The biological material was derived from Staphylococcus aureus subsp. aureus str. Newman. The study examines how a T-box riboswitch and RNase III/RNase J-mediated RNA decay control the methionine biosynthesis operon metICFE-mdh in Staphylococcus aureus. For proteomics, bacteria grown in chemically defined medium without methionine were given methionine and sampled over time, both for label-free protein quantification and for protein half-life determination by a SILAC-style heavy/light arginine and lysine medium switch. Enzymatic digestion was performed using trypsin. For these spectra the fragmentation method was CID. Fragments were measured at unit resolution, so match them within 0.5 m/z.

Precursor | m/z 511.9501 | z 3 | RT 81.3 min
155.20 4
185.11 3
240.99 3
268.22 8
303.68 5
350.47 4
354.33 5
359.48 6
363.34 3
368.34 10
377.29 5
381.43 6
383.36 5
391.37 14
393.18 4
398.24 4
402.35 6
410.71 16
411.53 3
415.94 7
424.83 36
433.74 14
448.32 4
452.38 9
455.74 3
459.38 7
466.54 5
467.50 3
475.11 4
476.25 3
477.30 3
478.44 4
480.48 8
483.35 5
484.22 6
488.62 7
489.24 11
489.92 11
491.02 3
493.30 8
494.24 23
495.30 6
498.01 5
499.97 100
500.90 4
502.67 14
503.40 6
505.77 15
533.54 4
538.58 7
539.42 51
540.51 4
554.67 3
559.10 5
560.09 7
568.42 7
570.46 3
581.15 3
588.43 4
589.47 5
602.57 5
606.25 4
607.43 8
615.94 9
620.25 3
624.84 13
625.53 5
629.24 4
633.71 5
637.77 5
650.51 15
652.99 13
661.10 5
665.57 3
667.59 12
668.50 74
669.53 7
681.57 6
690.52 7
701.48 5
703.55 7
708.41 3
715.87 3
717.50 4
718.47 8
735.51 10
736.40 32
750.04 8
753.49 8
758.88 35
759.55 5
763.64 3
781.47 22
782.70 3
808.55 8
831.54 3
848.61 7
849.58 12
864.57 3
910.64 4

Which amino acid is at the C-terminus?
Residue: lysine (K).

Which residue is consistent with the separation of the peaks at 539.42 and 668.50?
The interval measures 129.08 and matches glutamate (E), residue mass 129.04.

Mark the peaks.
{"y1": 155.20, "y2": 268.22, "b6-H2O 2+": 368.34, "y3": 381.43, "y7 2+": 391.37, "b7-H2O 2+": 424.83, "b7 2+": 433.74, "y4": 452.38, "b8-H2O 2+": 489.24, "y5": 539.42, "y5 isotope": 540.51, "b5-NH3": 607.43, "b11-H2O 2+": 624.84, "y11 2+": 652.99, "y6": 668.50, "y6 isotope": 669.53, "b6": 753.49, "y7": 781.47, "y8": 910.64}

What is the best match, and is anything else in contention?
* QTK(+8.01)EEELESALLK(+8.01)	99%

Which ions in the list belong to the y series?
y1, y2, y3, y4, y5, y6, y7, y8 and y11.